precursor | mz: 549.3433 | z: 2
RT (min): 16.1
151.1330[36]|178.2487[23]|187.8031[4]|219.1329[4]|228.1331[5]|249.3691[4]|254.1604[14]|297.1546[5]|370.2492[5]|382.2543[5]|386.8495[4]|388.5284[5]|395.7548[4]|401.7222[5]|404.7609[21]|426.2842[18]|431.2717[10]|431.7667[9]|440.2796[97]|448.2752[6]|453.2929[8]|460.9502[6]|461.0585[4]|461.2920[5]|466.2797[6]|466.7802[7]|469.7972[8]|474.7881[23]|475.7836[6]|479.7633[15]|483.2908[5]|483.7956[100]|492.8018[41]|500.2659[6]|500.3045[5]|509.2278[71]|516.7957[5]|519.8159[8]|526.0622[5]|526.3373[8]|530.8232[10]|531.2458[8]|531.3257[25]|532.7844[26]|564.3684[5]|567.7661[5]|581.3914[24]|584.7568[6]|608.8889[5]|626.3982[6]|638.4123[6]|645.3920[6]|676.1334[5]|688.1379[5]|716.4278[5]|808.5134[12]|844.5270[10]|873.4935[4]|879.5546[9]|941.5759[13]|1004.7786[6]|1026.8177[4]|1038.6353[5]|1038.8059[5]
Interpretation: RPKAKGGLASL (99%)
Mods: none | Molecular formula: C48H88N16O13 | Source protein: Transcription factor IIIB 90 kDa subunit (BRF1, Q92994)
Annotation: b10^2 at 483.7956; b9^2 at 440.2796; b5 at 581.3914; b10-18^2 at 474.7881; b8^2 at 404.7609; b2 at 254.1604; y10 at 941.5759; b8 at 808.5134; y9 at 844.5270; b9-18^2 at 431.2717; b9 at 879.5546; b9-17^2 at 431.7667; b4 at 453.2929; b6 at 638.4123; y7 at 645.3920; b5-17 at 564.3684; GGL internal at 228.1331; y8 at 716.4278; b3 at 382.2543; y2 at 219.1329; b8-18^2 at 395.7548

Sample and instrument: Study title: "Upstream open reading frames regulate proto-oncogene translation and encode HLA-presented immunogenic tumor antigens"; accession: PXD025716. In terms of species, the sample is from Homo sapiens. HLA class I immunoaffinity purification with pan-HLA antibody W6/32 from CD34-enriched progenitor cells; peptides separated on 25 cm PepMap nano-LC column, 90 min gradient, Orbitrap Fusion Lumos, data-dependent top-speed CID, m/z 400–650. Conditions of this sample: material: CD34-enriched hematopoietic progenitor cells from mobilized blood; clinical group: benign (no hematological malignancy); extract: HLA class I peptides (W6/32 immunoaffinity); method: nano-LC-MS/MS, Orbitrap Fusion Lumos, CID, positive. Note that the peptides were measured with no protease digestion. Fragmentation = CID.